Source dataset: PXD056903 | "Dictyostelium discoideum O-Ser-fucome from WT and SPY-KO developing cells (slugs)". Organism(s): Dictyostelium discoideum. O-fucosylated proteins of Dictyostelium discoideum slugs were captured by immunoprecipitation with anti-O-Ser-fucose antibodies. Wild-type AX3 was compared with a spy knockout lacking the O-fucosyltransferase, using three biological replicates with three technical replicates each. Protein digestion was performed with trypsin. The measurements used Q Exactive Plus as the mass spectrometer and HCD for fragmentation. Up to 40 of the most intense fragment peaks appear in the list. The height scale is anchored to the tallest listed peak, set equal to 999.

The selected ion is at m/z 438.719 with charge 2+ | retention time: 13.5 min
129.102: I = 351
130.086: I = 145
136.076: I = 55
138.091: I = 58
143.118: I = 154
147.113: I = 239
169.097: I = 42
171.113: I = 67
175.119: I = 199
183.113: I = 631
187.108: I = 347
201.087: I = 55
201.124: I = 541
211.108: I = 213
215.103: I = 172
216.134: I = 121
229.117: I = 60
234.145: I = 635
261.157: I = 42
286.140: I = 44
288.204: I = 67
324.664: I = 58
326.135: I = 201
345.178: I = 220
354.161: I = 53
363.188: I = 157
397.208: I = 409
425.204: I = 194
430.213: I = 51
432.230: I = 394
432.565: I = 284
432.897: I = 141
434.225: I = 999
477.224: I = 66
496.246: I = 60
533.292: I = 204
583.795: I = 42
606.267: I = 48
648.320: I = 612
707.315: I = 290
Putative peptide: EVDVAESK (secure)
PTMs: none; Share of listed intensity explained: 67%; Bonds covered: 6 of 7; Protein match: Small ribosomal subunit protein eS7 (rps7, Q54I41); Protein positions: 48-55; Organism: Dictyostelium discoideum; Precursor neutral mass: 875.423 Da; Stretches of unproven order: E1-V2
Peak labels: y1-H2O 129.102, y1-NH3 130.086, VA-CO internal 143.118, y1 147.113, VA internal 171.113, VD-CO internal 187.108, AE internal 201.087, a2 201.124, b2-H2O 211.108, VD internal 215.103, y2-H2O 216.134, b2 229.117, y2 234.145, DVA internal 286.140, y6 2+ 324.664, b3-H2O 326.135, y3-H2O 345.178, y3 363.188, b4-H2O 425.204, y4 434.225, b5-H2O 496.246, y5 533.292, y6 648.320